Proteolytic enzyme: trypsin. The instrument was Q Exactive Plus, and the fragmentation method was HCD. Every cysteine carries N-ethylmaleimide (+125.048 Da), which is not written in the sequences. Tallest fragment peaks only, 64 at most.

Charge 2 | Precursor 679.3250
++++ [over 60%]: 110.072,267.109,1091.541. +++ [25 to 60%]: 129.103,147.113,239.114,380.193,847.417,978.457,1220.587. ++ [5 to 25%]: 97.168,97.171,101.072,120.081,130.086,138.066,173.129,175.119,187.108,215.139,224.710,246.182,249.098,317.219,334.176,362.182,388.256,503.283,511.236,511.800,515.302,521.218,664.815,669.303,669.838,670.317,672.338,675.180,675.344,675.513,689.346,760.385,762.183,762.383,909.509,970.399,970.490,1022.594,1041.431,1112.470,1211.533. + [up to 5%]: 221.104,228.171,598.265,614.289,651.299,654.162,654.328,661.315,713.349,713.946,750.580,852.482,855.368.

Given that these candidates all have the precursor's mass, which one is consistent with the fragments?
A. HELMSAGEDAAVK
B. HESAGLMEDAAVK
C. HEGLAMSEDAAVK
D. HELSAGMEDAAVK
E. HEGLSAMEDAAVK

A

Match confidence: 0.99
Peak labels:
m/z 147.113: y1
m/z 246.182: y2
m/z 317.219: y3
m/z 388.256: y4
m/z 503.283: y5
m/z 689.346: y7
m/z 760.385: y8
m/z 847.417: y9
m/z 978.457: y10
m/z 1091.541: y11
m/z 1220.587: y12
m/z 267.109: b2
m/z 380.193: b3
m/z 511.236: b4
m/z 598.265: b5
m/z 669.303: b6
m/z 855.368: b8
m/z 970.399: b9
m/z 1041.431: b10
m/z 521.218: b10^2
m/z 1112.470: b11
m/z 1211.533: b12
m/z 129.103: y1-18
m/z 130.086: y1-17
m/z 228.171: y2-18
m/z 249.098: b2-18
m/z 362.182: b3-18
m/z 651.299: b6-18
m/z 239.114: a2
m/z 670.317: precursor-18^2
m/z 110.072: imm. H